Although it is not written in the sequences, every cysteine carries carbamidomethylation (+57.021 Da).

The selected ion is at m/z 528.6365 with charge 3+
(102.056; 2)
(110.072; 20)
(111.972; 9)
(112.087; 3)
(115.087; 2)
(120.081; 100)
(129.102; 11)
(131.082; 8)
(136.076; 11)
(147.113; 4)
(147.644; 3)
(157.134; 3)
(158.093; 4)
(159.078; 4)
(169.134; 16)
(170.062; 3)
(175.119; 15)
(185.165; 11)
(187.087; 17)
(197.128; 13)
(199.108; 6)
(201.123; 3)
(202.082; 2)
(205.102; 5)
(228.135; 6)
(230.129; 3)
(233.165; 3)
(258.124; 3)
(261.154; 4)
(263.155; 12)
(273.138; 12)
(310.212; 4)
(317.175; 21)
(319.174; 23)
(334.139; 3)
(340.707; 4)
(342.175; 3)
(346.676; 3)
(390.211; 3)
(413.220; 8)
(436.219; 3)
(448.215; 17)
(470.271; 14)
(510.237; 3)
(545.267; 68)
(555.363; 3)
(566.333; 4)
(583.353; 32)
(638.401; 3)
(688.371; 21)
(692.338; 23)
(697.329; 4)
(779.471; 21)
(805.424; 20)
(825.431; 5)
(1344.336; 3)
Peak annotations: 175.12 y1+ +R, 319.17 y3+ +GS, 448.22 y4+ +E, 545.27 y5+ +P, 273.14 y5++, 692.34 y6+ +F, 346.68 y6++, 805.42 y7+ +I, 470.27 b4+, 583.35 b5+ +I, 340.71 b6++ +P, 779.47 b7+ +V, 158.09 y1-NH3+, 566.33 b5-NH3+, 555.36 a5+, 169.13 int. PV-CO, 197.13 int. PV, 228.14 int. NL, 310.21 int. IPV, 342.18 int. NNL, 102.06 immonium E, 112.09 immonium R-NH3, 120.08 immonium F
Likeliest peptide: KNNLIPVIFPEGSR, probability 0.99
Modifications: none
Elemental formula: C72H118N20O20
Theoretical neutral mass: 1582.8831 Da
Intensity explained: 65%
Source protein: Acyltransferase (TPE_1689, S6A478)
Position in protein: 147-160
Order not fixed by the main ion series: K1-L4, G12-S13

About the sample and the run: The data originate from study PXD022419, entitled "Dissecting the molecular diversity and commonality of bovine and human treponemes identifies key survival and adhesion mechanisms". Sample conditions: organism: Treponema pedis; material: cell pellet. The digestion used trypsin. Recorded on Q Exactive.